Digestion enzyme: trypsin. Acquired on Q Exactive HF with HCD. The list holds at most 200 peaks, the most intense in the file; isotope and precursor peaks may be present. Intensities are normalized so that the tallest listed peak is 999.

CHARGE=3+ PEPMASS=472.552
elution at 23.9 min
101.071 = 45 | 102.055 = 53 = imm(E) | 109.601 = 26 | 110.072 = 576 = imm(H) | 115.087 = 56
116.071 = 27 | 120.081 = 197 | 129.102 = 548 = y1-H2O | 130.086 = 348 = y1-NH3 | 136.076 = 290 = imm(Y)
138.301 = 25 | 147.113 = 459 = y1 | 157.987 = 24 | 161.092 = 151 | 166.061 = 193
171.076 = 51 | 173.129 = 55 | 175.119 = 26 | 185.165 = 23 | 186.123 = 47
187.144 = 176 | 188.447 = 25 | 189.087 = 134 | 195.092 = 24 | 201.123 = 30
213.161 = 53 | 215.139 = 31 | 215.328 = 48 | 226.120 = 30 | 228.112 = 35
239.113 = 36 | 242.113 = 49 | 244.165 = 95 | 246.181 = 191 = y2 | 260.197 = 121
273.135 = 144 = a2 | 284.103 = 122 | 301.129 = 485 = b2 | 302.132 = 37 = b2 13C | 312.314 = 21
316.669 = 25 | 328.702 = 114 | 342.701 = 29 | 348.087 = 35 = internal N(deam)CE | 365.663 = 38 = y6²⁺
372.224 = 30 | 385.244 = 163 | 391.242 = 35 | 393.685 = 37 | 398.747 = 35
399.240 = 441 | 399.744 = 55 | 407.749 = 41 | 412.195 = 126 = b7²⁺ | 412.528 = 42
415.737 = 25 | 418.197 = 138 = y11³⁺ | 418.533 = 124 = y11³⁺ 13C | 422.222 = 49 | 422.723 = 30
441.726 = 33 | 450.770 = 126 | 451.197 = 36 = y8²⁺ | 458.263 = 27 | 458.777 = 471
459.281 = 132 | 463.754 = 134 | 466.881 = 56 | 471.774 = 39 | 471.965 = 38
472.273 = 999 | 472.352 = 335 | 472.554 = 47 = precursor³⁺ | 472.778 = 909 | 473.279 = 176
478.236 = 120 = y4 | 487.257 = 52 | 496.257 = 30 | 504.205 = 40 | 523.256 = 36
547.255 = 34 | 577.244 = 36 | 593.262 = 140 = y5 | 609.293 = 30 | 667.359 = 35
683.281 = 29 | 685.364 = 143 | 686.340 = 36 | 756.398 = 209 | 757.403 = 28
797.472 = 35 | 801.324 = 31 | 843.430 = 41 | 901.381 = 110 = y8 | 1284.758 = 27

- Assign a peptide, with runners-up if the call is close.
  YHTINGHN(deam)CEVK
Confidence in the match: 98%
Could also be: nothing close